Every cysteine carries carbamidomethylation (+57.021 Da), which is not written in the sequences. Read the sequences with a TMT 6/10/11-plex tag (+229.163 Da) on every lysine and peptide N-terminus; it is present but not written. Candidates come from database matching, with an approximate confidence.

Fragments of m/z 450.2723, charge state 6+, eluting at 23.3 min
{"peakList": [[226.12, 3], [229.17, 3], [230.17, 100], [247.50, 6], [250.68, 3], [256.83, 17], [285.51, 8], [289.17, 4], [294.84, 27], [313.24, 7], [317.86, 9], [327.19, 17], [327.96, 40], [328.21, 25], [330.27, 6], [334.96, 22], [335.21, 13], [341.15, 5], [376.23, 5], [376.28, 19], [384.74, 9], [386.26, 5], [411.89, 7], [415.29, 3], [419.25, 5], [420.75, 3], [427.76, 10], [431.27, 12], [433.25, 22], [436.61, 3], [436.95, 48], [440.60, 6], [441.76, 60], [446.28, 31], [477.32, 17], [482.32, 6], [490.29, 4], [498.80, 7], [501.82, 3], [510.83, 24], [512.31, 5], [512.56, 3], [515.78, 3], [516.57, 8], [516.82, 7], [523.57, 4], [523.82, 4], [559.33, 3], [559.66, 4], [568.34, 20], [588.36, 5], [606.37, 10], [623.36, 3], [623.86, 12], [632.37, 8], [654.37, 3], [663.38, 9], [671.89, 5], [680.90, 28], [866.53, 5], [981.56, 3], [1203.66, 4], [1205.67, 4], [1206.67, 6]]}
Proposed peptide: RRPENPKPQDGKETK 0.99
PTMs: only the fixed ones | Calculated mass: 2695.5905 Da | Precursor error: -0.1 ppm | Intensity explained: 59% | Bond coverage: 11 of 14 | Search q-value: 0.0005 | Residues whose order the peaks leave open: R1-E4
Ions assigned:
- 226.12: int PQ
- 230.17: cleaved tag
- 256.83: b4+++
- 294.84: b5+++
- 327.19: b6+++
- 341.15: int PEN
- 376.23: b4-NH3++
- 376.28: y1+
- 384.74: b4++
- 415.29: int GK
- 433.25: b5-NH3++
- 441.76: b5++
- 446.28: b7+++
- 477.32: y2+
- 482.32: y4++
- 490.29: b6++
- 501.82: y5-H2O++
- 510.83: y5++
- 559.33: y6-H2O++
- 559.66: b10+++
- 568.34: y6++
- 588.36: y3-H2O+
- 606.37: y3+
- 623.36: y7-H2O++
- 623.86: y7-NH3++
- 632.37: y7++
- 671.89: y8-H2O++
- 680.90: y8++

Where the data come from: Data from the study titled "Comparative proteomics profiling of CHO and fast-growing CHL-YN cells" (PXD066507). This sample is of Cricetulus griseus origin. Sample details: tmt channels: CHO-K1-IgG cells, CHL-YN-IgG cells, lung tissue (triplicates); fraction: 12. Proteins were proteolysed with trypsin. MS2 spectra: HCD, acquired on Orbitrap Fusion Lumos.